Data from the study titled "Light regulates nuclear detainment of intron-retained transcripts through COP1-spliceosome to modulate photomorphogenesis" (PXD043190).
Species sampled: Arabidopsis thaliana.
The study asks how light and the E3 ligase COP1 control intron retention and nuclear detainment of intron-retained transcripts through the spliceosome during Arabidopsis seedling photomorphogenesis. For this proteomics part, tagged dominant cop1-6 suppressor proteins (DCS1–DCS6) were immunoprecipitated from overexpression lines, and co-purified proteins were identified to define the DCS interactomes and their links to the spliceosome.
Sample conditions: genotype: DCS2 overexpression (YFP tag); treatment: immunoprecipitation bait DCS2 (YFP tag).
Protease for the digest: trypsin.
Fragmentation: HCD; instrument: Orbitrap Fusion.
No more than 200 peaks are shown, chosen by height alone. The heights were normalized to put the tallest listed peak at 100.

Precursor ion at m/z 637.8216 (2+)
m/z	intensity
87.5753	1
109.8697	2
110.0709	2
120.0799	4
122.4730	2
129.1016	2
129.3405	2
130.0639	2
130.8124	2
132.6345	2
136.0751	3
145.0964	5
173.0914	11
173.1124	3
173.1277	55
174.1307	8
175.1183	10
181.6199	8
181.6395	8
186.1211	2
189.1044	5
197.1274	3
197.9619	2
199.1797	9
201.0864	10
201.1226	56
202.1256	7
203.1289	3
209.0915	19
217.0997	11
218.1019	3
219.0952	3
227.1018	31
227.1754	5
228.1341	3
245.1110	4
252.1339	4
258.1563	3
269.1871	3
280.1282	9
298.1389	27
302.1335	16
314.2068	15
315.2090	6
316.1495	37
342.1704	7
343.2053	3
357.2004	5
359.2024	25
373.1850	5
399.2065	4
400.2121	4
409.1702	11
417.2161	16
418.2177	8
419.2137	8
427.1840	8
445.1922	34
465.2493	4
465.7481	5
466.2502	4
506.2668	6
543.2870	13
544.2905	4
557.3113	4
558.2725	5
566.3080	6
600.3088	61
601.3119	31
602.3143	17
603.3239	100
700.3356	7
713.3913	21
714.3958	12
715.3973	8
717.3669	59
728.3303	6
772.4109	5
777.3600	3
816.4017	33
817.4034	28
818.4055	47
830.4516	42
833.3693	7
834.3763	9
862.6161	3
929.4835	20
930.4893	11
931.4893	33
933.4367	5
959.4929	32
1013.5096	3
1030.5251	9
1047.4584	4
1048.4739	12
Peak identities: 175.1183 is y1 +R, 359.2024 is y3 +PS, 506.2668 is y4 +F, 603.3239 is y5 +P, 717.3669 is y6 +N, 830.4516 is y7 +L, 959.4929 is y8 +E, 1030.5251 is y9 +A, 245.1110 is b2 +[Acetyl]-TT, 316.1495 is b3 +A, 445.1922 is b4 +E, 558.2725 is b5 +L, 700.3356 is y6-NH3, 227.1018 is b2-H2O, 298.1389 is b3-H2O, 427.1840 is b4-H2O, 145.0964 is internal TA-CO, 173.0914 is internal TA, 201.0864 is internal AE, 228.1341 is internal LN, 302.1335 is internal TAE, 120.0799 is immonium F
Likeliest peptide: [Acetyl]-TTAELNPFPSR, 99%
Mods: acetylation on the N-terminus
Chemical formula: C56H87N15O19
Calculated mass: 1273.6303 Da
Precursor mass error: -1.3 ppm
Explained intensity: 39%
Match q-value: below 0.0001
Order not fixed by the main ion series: T1-T2, P9-S10